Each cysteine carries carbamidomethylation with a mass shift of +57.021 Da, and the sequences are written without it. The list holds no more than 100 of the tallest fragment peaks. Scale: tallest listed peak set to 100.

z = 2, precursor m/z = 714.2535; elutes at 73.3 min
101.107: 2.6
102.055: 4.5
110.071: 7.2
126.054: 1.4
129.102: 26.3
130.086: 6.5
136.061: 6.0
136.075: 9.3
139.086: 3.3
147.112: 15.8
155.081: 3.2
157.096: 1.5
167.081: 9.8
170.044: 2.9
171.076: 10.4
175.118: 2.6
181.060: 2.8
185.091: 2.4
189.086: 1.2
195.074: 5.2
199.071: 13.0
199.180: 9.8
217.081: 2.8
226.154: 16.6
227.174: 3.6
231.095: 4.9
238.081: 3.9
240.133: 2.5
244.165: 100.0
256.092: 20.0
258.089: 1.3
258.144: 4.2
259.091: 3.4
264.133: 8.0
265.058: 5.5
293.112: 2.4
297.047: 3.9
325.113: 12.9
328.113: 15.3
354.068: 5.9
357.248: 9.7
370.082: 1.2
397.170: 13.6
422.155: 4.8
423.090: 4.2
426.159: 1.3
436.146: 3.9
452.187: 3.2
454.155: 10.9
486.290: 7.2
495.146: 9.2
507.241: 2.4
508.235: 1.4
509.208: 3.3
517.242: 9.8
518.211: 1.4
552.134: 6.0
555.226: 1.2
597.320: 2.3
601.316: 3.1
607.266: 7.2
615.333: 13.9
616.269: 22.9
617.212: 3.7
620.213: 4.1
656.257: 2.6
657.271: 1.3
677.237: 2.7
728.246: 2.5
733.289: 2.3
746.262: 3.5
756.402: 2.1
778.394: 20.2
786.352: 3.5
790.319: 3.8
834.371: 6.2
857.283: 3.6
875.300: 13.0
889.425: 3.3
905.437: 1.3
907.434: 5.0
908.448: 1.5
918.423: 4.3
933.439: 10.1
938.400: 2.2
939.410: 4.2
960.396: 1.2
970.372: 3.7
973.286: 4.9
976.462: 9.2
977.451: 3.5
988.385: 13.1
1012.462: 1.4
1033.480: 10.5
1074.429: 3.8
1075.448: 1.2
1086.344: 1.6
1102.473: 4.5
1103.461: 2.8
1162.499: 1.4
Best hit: S(+79.97)EGS(+79.97)EYEEIPK
Confidence in the match: 0.50
Not ruled out: S(+79.97)EGS(+79.97)EYEELPK, 0.50
Leucine and isoleucine cannot be told apart here.
Peaks accounted for (first sequence):
immonium K	101.107
immonium E	102.055
y1-H2O	129.102
y1-NH3	130.086
immonium Y	136.075
y1	147.112
b2-H3PO4	199.071
y2-H2O	226.154
int. EE-CO	231.095
y2	244.165
b3-H3PO4	256.092
int. EE	259.091
int. EY	293.112
b2	297.047
b3	354.068
y3	357.248
int. EYE	422.155
b4-H3PO4	423.090
y4	486.290
y9-H3PO4²⁺	517.242
b5-H3PO4	552.134
y5-H2O	597.320
y5	615.333
y6	778.394
y7-H2O	889.425
y7	907.434
b8-H3PO4	973.286
y8-H3PO4	976.462
y9-H3PO4	1033.480
y8	1074.429

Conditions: Organisms in this study: Macaca mulatta and Rattus norvegicus. Experimental condition: material: dorsolateral prefrontal cortex; time: 25.3 years of age; age group: aged; extract: heat-stable fraction, TiO2 phosphopeptide enrichment. The peptides result from digestion with trypsin. Acquisition instrument: Q Exactive.